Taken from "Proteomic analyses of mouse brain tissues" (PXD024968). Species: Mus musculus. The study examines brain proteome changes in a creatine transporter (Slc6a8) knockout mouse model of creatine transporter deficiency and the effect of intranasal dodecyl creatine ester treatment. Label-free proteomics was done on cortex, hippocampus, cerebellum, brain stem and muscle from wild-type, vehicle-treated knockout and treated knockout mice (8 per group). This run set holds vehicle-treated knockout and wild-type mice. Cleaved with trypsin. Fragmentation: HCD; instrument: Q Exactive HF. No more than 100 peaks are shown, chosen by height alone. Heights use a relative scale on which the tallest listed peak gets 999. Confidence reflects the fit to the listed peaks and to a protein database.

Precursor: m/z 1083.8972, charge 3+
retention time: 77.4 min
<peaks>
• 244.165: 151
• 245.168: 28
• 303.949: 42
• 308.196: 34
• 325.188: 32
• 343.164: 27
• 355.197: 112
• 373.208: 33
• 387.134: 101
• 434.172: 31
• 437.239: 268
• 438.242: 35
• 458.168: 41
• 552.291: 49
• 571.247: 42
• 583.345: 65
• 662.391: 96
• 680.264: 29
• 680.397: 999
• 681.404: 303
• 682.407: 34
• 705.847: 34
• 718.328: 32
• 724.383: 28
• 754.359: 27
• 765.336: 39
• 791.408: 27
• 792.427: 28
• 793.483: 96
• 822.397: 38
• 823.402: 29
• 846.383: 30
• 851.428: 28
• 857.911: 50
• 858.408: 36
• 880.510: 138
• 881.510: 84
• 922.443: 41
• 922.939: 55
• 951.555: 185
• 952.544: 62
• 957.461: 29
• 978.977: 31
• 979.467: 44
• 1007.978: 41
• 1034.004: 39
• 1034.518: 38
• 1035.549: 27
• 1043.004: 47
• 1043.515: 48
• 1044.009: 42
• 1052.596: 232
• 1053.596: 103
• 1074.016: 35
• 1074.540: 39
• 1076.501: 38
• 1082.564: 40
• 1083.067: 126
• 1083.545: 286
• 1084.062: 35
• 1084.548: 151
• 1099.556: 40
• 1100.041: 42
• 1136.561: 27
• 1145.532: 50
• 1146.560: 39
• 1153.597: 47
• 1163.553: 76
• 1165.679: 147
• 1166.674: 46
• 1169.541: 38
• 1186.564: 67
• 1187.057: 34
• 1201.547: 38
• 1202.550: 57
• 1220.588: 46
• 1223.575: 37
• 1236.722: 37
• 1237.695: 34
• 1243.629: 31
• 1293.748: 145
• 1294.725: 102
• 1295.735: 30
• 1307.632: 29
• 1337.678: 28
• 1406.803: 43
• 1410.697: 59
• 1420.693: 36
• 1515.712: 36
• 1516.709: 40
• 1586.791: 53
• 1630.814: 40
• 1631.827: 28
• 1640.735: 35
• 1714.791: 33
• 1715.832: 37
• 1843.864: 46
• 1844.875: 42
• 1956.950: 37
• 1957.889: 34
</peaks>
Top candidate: SSVC(cam)PPHPLTSPPSAAGAELGALTASIPPLEPK
Probability: 99%
Molecular formula: C144H233N37O46S; Calculated mass: 3248.6751 Da; Mass error: -1.6 ppm; Explained intensity: 63%; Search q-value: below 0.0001; From protein: Nascent polypeptide-associated complex subunit alpha, muscle-specific form (Naca, P70670); Residues: 146-178; Species: Mus musculus; Observed mass: 3248.670 Da; Order not fixed by the main ion series: S1-C4, P5-H7, P8-T10, P12-A15, A16-G17, P29-L30, P32-K33
Fragment matches: 680.397 = y6, 681.404 = y6 M+1, 437.239 = int. PPLE, 1052.596 = y10, 951.555 = y9, 244.165 = y2, 1165.679 = y11, 1293.748 = y13, 880.510 = y8, 355.197 = y3-H2O, 1053.596 = y10 M+1, 662.391 = y6-H2O, 793.483 = y7, 881.510 = y8 M+1, 1163.553 = b11, 583.345 = y5, 922.939 = b19^2+ M+1, 857.911 = b18^2+, 1145.532 = b11-H2O, 1043.515 = b22^2+ M+1, 1043.004 = b22^2+, 1166.674 = y11 M+1, 1843.864 = b19, 1406.803 = y14, 1844.875 = b19 M+1, 1044.009 = b22^2+ M+2, 922.443 = b19^2+, 1099.556 = b23^2+, 1516.709 = b15 M+1, 765.336 = b7, 1034.004 = b22-H2O^2+, 822.397 = b17^2+, 1076.501 = b10, 1236.722 = y12, 1956.950 = b20, 858.408 = b18^2+ M+1, 1515.712 = b15, 438.242 = int. PPLE M+1, 308.196 = int. IPP, 682.407 = y6 M+2, 373.208 = y3, 978.977 = b20^2+, 434.172 = b4, 957.461 = b9-H2O, 245.168 = y2 M+1, 1035.549 = y22-NH3^2+